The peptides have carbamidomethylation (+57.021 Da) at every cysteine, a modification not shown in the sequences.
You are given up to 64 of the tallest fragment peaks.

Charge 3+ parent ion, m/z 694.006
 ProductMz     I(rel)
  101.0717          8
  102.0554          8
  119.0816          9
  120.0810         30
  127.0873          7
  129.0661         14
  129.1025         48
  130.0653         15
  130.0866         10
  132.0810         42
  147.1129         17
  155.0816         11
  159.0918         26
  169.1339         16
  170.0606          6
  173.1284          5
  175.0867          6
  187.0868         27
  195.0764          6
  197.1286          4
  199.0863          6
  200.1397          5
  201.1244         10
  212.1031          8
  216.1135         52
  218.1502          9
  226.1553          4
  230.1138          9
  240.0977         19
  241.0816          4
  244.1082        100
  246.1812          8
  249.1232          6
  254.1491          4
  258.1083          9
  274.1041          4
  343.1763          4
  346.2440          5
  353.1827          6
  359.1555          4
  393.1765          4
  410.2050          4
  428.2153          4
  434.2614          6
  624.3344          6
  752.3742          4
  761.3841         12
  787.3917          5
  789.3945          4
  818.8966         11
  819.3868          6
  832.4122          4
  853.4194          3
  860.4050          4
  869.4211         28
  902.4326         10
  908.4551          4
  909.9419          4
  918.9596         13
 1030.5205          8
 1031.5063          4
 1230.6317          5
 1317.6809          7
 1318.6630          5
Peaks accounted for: 147.1129 [y1] | 246.1812 [y2] | 434.2614 [y4] | 624.3344 [y5] | 787.3917 [y6] | 902.4326 [y7] | 1030.5205 [y8] | 1230.6317 [y10] | 1317.6809 [y11] | 761.3841 [y13(2+)] | 818.8966 [y14(2+)] | 869.4211 [y15(2+)] | 918.9596 [y16(2+)] | 244.1082 [b2] | 343.1763 [b3] | 129.1025 [y1-H2O] | 130.0866 [y1-NH3] | 752.3742 [y13-H2O(2+)] | 909.9419 [y16-H2O(2+)] | 216.1135 [a2] | 173.1284 [int. VT-CO] | 201.1244 [int. VT] | 274.1041 [int. TDG] | 120.0810 [Imm-F] | 159.0918 [Imm-W]
Potential peptides:
  GWVTDGFSSLKDYW[Trp->Kynurenin]STVK (90%)
Formula: C96H138N22O30; Cleavages seen: 13 of 17; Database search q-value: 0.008; From protein: Apolipoprotein C-III (APOC3, P02656); Residues: 61-78; Protein's organism: Homo sapiens

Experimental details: In terms of species, the sample is from Homo sapiens. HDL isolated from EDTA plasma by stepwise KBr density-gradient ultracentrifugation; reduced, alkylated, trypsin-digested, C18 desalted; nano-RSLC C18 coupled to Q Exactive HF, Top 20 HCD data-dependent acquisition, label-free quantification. Sample details: material: HDL from plasma; clinical group: healthy control (potential kidney donor). The sample was digested using trypsin.